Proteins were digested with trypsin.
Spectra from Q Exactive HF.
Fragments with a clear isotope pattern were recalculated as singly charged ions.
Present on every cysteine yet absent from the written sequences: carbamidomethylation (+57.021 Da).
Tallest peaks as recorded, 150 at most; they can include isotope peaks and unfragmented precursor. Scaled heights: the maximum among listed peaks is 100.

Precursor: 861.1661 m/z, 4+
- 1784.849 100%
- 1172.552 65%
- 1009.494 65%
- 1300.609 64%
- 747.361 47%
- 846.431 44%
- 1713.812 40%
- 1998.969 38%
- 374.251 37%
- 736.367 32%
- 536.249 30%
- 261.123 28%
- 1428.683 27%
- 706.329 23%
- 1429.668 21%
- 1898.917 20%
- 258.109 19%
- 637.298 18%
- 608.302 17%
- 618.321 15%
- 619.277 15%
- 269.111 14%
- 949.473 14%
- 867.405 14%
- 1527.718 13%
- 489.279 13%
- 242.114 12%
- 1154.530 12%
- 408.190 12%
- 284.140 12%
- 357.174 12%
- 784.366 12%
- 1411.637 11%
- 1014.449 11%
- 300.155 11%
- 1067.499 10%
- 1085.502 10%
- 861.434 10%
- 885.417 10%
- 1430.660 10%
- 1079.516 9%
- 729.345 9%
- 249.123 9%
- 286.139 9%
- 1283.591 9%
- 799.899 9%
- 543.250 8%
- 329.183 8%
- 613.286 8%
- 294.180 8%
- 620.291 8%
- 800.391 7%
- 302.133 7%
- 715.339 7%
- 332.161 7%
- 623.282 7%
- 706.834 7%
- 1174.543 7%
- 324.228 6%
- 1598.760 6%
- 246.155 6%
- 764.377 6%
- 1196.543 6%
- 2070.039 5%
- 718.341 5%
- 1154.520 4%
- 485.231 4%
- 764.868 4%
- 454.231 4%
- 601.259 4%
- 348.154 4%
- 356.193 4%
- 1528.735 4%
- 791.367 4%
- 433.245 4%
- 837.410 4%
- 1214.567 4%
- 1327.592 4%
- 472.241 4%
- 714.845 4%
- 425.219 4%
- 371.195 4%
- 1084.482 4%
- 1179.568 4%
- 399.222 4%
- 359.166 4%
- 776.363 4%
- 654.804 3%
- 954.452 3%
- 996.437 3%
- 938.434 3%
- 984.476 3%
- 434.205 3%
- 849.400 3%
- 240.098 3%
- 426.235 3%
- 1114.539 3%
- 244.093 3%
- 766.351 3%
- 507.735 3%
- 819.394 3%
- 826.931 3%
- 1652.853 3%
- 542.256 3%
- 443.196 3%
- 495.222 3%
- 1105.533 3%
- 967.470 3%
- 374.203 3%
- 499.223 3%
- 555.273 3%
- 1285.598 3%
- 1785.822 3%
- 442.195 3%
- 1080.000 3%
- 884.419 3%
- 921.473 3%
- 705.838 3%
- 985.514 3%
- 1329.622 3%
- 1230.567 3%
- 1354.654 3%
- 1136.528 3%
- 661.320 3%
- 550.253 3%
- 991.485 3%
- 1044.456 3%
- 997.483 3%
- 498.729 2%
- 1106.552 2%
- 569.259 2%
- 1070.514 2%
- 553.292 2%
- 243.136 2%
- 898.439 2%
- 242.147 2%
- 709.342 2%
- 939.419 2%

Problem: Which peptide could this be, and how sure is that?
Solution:
1. ISPYFQTFTEASATIADAVQQYYVEEDARK | near certain

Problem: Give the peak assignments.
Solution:
mz,ion
374.251,y3
489.279,y4
618.321,y5
747.361,y6
846.431,y7
1009.494,y8
1172.552,y9
1300.609,y10
434.205,y10+++
1428.683,y11
714.845,y11++
1527.718,y12
764.377,y12++
1598.760,y13
799.899,y13++
1713.812,y14
1784.849,y15
949.473,y16++
1998.969,y17
2070.039,y18
1114.539,y20++
608.302,b5
736.367,b6
837.410,b7
984.476,b8
1214.567,b10
1285.598,b11
472.241,y4-NH3
729.345,y6-H2O
991.485,y8-H2O
1154.530,y9-H2O
1283.591,y10-NH3
1411.637,y11-NH3
705.838,y11-H2O++
706.329,y11-NH3++
791.367,y13-NH3++
884.419,y15-NH3++
1070.514,y19-NH3++
1105.533,y20-H2O++
718.341,b6-H2O
819.394,b7-H2O
967.470,b8-NH3
1067.499,b9-H2O
1196.543,b10-H2O
1354.654,b12-H2O
249.123,internal TF
258.109,internal ADA
261.123,internal PY
286.139,internal DAV
300.155,internal IAD
302.133,internal TEA
348.154,internal SPY
356.193,internal VQQ
357.174,internal ADAV
408.190,internal PYF
495.222,internal SPYF
536.249,internal PYFQ
637.298,internal PYFQT
784.366,internal PYFQTF
706.834,y11-NH3++ isotope
1528.735,y12 isotope